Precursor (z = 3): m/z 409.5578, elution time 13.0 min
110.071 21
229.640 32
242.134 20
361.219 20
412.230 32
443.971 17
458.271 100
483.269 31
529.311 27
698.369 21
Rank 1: RSPAASQAPVSR
Assignment confidence: good, 90%
Modifications: none | Molecular formula: C50H87N19O17 | Precursor error: -0.9 ppm | Bond coverage: 5 of 11 | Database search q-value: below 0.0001 | Protein match: Phosphodiesterase (Pde4b, B1AWC9) | Location: 196-207 | Protein's organism: Mus musculus
Matched peaks:
110.071 21 unassigned
229.640 32 y4^2
242.134 20 b5^2
361.219 20 y3
412.230 32 b4
443.971 17 unassigned
458.271 100 y4
483.269 31 b5
529.311 27 y5
698.369 21 b7

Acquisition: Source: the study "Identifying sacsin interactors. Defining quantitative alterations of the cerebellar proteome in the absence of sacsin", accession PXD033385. Species listed for the study: Homo sapiens and Mus musculus. Conditions of this sample: strain: C57BL/6; material: cerebellum; genotype: wild type; extract: whole tissue lysate (8 M urea); method: Orbitrap Exploris 480. The sample was digested using trypsin. Fragmentation was done with HCD.